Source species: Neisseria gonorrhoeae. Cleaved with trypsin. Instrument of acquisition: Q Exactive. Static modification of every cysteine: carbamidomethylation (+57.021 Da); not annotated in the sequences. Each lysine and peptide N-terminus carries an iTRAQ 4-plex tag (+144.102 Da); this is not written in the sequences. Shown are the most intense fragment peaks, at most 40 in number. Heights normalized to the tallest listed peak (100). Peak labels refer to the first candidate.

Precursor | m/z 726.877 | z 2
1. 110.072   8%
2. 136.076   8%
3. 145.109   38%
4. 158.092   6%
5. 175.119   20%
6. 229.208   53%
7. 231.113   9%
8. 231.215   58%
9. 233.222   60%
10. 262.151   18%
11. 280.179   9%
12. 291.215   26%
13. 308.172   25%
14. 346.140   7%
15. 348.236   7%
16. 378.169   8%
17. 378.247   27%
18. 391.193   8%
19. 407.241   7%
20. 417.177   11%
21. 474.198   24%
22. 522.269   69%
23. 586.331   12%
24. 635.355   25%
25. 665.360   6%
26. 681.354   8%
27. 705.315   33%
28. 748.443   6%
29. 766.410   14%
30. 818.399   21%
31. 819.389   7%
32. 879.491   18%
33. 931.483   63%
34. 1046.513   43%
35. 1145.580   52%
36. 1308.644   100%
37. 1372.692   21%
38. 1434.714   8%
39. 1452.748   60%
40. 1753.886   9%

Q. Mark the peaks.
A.
ion	m/z
y1	175.119
y2	262.151
y3	391.193
y6	705.315
y7	818.399
y8	931.483
y9	1046.513
y10	1145.580
b1	308.172
b2	407.241
b3	522.269
b4	635.355
b5	748.443
y1-NH3	158.092
a1	280.179
precursor	1452.748
imm. Y	136.076
cleaved tag	145.109

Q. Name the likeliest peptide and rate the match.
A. YVDLIANEESR (0.99)

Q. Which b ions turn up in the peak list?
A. b1, b2, b3, b4 and b5.

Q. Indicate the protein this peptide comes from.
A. Lysine--tRNA ligase (lysS, Q5F6U2), residues 170 to 180.

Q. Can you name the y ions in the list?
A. y1, y2, y3, y6, y7, y8, y9 and y10.

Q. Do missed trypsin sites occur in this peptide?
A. Zero.